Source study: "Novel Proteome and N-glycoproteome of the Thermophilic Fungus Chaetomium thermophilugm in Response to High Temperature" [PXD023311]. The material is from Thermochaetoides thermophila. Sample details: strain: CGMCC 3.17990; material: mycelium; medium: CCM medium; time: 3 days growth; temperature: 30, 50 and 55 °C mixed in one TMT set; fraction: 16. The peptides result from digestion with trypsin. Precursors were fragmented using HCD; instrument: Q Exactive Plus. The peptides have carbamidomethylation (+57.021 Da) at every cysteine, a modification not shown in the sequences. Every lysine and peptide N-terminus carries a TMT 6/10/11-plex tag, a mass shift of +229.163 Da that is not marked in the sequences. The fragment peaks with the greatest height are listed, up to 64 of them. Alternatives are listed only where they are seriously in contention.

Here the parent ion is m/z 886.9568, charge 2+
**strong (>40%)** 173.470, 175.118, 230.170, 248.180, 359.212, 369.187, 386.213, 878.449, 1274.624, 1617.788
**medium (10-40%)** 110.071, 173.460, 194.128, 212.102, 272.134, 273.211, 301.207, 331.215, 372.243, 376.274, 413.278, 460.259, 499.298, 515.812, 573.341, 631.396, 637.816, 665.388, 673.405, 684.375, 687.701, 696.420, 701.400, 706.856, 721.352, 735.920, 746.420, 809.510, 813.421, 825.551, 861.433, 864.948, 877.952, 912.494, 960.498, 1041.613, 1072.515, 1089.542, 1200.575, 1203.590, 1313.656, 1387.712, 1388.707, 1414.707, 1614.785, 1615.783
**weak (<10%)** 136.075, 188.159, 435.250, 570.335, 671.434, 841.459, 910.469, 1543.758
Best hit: ETLQCVENALPNR (99%)
Precursor error: -5.6 ppm
Share of listed intensity explained: 58%
Species: Chaetomium thermophilum
Observed mass: 1771.899 Da
Stretches of unproven order: P11-N12
Fragment annotation: y1 (175.118), internal PN (212.102), intact tag (230.170), y2-NH3 (272.134), a1 (331.215), b1 (359.212), y3-NH3 (369.187), y3 (386.213), b2 (460.259), y4 (499.298), y5 (570.335), b3 (573.341), a4 (673.405), y6 (684.375), b4 (701.400), y7 (813.421), b5 (861.433), prec-H2O(2+) (877.952), prec-NH3(2+) (878.449), y8 (912.494), b6 (960.498), y9 (1072.515), b7 (1089.542), y10 (1200.575), b8 (1203.590), b9 (1274.624), y11 (1313.656), b10 (1387.712), b10+i (1388.707), y12 (1414.707)